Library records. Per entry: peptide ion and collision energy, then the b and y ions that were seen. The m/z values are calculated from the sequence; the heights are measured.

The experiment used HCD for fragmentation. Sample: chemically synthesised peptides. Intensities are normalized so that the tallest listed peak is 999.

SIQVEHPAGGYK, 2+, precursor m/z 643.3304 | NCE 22
543.27 <999> y10++
329.18 <470> b3
729.37 <430> y7
957.48 <410> y9
592.31 <400> y6
858.41 <400> y8
694.35 <270> b6
1085.54 <270> y10
201.12 <210> b2
428.25 <200> b4
557.29 <160> b5
1139.55 <100> b11
599.81 <80> y11++
147.11 <70> y1
424.22 <60> y4
862.44 <50> b8
479.24 <30> y9++
495.26 <30> y5
310.18 <20> y2
367.20 <20> y3
919.46 <20> b9
976.48 <20> b10
429.71 <10> y8++

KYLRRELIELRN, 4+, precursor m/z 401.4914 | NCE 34
492.29 <999> y11+++
402.25 <250> y3
531.29 <210> y4
289.16 <70> y2
401.24 <70> b9+++
437.93 <70> y10+++
644.37 <50> y5
133.06 <30> y1
423.75 <20> b6++
438.93 <20> b10+++
480.29 <20> b7++
601.36 <20> b9++
757.46 <20> y6
521.80 <10> y8++

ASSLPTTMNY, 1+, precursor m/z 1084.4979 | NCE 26
726.31 <999> y6
528.21 <60> y4
839.40 <60> y7
658.34 <50> b7
789.38 <50> b8
903.42 <40> b9
296.12 <30> y2
359.19 <30> b4
557.29 <20> b6
427.16 <10> y3
456.25 <10> b5